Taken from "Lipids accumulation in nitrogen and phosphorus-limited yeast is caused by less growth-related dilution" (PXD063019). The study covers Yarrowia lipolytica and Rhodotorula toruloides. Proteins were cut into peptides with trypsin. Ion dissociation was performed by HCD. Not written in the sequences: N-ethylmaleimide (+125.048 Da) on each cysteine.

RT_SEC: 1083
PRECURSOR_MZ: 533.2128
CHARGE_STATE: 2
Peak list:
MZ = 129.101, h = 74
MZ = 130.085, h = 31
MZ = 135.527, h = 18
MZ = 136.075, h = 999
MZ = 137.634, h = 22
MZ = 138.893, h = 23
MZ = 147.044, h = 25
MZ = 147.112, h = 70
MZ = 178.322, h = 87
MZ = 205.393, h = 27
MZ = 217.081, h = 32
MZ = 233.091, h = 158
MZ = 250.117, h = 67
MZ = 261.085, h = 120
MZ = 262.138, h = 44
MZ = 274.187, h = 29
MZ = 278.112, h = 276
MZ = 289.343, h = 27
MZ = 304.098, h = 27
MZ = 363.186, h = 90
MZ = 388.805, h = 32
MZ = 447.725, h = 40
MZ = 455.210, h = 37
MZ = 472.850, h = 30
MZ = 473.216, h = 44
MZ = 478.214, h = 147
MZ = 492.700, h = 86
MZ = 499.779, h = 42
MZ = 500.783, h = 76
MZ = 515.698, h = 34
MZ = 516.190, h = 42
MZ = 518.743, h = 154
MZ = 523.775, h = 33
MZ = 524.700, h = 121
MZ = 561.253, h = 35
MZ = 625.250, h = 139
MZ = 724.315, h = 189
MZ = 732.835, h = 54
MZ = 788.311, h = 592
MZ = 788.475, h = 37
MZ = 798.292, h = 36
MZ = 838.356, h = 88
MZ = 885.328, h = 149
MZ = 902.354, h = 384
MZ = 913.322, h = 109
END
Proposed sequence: YNYM[+15.9949]DTDK
Match probability: 0.99
Modifications: oxidation on M4
Calculated mass: 1064.4121 Da
Error: -1.0 ppm
Bonds covered: 7 of 7
Precursor neutral mass: 1064.411 Da
Residues the ladder does not order: none
Peak labels: y1-H2O = 129.101 | y1-NH3 = 130.085 | imm. Y = 136.075 | y1 = 147.112 | internal DT = 217.081 | a2 = 250.117 | b2-NH3 = 261.085 | y2 = 262.138 | b2 = 278.112 | y3 = 363.186 | y4 = 478.214 | p-NH3^2 = 524.700 | y5-CH4SO = 561.253 | y5 = 625.250 | y6-CH4SO = 724.315 | y6 = 788.311 | y7-CH4SO = 838.356 | y7-NH3 = 885.328 | y7 = 902.354